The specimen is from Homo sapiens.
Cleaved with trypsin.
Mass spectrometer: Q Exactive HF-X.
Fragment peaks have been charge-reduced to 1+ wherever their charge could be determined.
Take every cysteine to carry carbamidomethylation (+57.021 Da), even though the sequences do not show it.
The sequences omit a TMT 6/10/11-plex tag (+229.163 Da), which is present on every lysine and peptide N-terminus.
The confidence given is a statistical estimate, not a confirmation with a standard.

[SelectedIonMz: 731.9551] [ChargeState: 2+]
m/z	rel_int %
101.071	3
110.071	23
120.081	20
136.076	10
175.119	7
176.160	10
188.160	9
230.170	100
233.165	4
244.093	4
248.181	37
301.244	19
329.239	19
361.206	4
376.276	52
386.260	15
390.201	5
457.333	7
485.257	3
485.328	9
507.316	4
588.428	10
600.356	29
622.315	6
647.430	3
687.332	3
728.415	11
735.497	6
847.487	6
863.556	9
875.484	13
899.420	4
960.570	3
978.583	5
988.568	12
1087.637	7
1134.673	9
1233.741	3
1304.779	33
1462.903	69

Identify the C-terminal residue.
Residue: lysine (K).

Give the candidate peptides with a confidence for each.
{"VGVDQFLVK": "99%"}

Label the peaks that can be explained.
376.276 = y(1)+, 588.428 = y(3)+, 735.497 = y(4)+, 863.556 = y(5)+, 978.583 = y(6)+, 1134.673 = y(8)+, 329.239 = b(1)+, 386.260 = b(2)+, 485.328 = b(3)+, 600.356 = b(4)+, 728.415 = b(5)+, 875.484 = b(6)+, 988.568 = b(7)+, 1087.637 = b(8)+, 960.570 = y(6)-H2O+, 301.244 = a(1)+, 457.333 = a(3)+, 847.487 = a(6)+, 1462.903 = precursor+, 244.093 = DQ internal, 101.071 = Q immonium, 120.081 = F immonium, 230.170 = tag ion